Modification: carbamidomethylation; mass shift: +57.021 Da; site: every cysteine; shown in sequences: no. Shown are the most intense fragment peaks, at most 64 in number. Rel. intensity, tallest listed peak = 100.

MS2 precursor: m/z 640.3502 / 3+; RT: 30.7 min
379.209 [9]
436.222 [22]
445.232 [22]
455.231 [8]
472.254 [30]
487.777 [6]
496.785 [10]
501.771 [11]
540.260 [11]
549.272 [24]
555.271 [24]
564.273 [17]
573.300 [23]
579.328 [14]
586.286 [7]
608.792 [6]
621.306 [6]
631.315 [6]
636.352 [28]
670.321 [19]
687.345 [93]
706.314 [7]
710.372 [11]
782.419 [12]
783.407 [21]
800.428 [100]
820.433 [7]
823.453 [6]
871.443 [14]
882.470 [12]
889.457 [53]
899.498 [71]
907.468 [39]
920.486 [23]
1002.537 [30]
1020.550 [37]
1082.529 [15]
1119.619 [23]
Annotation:
472.254: y4
573.300: y5 +T
687.345: y6 +N
800.428: y7 +L
899.498: y8 +V
379.209: b3 +LHQ
579.328: b5 +SL
636.352: b6 +G
820.433: b8 +PS
907.468: b9 +S
1020.550: b10 +I
1119.619: b11 +V
455.231: y4-NH3
670.321: y6-NH3
782.419: y7-H2O
783.407: y7-NH3
882.470: y8-NH3
889.457: b9-H2O
445.232: b9-H2O²⁺
1002.537: b10-H2O
501.771: b10-H2O²⁺
Hits:
* LHQSLGPSSIVLNTPAER (very high, 99%)
Calculated monoisotopic mass: 1918.0272 Da
Error: +0.8 ppm
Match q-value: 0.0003
Measured neutral mass: 1918.029 Da
Order not fixed by the main ion series: L1-Q3, S4-L5, P7-S8, P15-R18

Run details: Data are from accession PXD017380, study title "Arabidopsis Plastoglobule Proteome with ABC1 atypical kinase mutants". Taxon: Arabidopsis thaliana. Sample details: strain: Col-0; time: 2.5 weeks growth; medium: soil, 16 hour photoperiod. Proteolytic enzyme: trypsin. The mass spectrometer was Q Exactive.